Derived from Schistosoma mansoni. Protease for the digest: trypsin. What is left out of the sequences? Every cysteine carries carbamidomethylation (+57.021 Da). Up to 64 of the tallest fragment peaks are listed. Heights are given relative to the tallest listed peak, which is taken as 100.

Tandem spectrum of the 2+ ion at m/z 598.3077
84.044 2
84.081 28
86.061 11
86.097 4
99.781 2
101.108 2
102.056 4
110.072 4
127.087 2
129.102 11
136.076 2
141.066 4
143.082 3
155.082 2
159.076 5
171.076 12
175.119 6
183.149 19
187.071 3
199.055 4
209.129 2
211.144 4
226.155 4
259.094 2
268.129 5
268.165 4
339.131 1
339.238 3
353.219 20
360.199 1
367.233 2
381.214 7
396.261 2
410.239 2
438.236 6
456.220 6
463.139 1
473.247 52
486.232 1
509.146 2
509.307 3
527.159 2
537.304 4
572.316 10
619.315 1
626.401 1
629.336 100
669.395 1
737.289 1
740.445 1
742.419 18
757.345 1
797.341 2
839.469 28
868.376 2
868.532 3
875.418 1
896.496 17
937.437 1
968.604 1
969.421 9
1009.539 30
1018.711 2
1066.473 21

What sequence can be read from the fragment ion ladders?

The precursor is at m/z 598.3077, its charge is 2+, and its neutral mass is 1194.601 Da.

Starting from water plus a proton (19.018), the y series reads from the C-terminus:
y1 175.119: +156.101 = R
y3 360.199: +185.080 = possibly A + N, or G + Q
y4 473.247: +113.048 = P(+15.99)
y5 572.316: +99.069 = V
y6 629.336: +57.020 = G
y7 742.419: +113.083 = L/I
y8 839.469: +97.050 = P
y9 896.496: +57.027 = G
y10 1009.539: +113.043 = P(+15.99)
Delta (MH+ - last y): 186.07 = possibly W, or A + D, or E + G

Partial sequence: (186.07 Da)P[+15.9949]GPLGVP[+15.9949](185.080 Da)R. Each L may be isoleucine.

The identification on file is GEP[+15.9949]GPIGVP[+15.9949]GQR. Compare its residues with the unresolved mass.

- GE: calculated 186.064, observed 186.07
- GQ: calculated 185.080, observed 185.080
Peptide mass: 1194.599 Da (calculated).

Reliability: fairly confident
Peak labels:
* 84.044 = imm(E-H2O)
* 86.097 = imm(L/I)
* 102.056 = imm(E)
* 127.087 = internal-GP-CO
* 143.082 = internal-P[+15.9949]G-CO
* 155.082 = internal-GP
* 159.076 = a2
* 171.076 = internal-P[+15.9949]G
* 175.119 = y1
* 183.149 = internal-PI-CO
* 187.071 = b2
* 211.144 = internal-PI
* 268.129 = internal-P[+15.9949]GP
* 268.165 = internal-GPI
* 339.131 = b4-H2O
* 360.199 = y3
* 367.233 = internal-PIGV
* 381.214 = internal-P[+15.9949]GPI
* 438.236 = internal-P[+15.9949]GPIG
* 456.220 = y4-NH3
* 473.247 = y4
* 537.304 = internal-P[+15.9949]GPIGV
* 572.316 = y5
* 629.336 = y6
* 742.419 = y7
* 839.469 = y8
* 875.418 = b10-H2O
* 896.496 = y9
* 1009.539 = y10